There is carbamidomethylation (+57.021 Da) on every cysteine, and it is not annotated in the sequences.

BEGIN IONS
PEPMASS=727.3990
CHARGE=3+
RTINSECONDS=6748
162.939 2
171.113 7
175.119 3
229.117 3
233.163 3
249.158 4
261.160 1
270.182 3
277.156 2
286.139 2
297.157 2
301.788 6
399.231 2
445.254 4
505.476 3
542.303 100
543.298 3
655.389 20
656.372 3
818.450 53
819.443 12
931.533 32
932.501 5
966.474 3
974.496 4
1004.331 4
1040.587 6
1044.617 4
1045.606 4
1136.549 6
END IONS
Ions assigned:
542.303: y5
818.450: y7
931.533: y8
655.389: y6
171.113: b2
1136.549: b10
445.254: y4
1044.617: y9
249.158: internal YL-CO
233.163: internal IF-CO
270.182: b3
229.117: internal VE
175.119: y1
399.231: b4
297.157: internal PAQ
277.156: internal YL
286.139: internal VEG
261.160: internal IF
Best match: GLVEGIFEQYLLYLPAQAR
Conf.: 0.99
PTMs: none | Chemical formula: C103H158N24O28 | Calculated monoisotopic mass: 2179.1677 Da | Mass error: +3.4 ppm | Backbone bonds with an ion: 10 of 18 | From protein: Uncharacterized protein (SMACR_02786, A0A8S9A0Z6) | Protein's organism: Sordaria macrospora | Precursor neutral mass: 2179.175 Da | Stretches of unproven order: G1-L2, G5-Y10, A16-A18

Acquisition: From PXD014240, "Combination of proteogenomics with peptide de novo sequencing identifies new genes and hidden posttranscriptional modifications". The sample under study is from Sordaria macrospora. Sample conditions: strain: R19027 (wild type); genotype: wild type; genome: PRJNA391581; material: mycelium; time: 7 days; medium: BMM liquid medium; method: trypsin digestion, pH 8. The protein sample was treated with trypsin for digestion.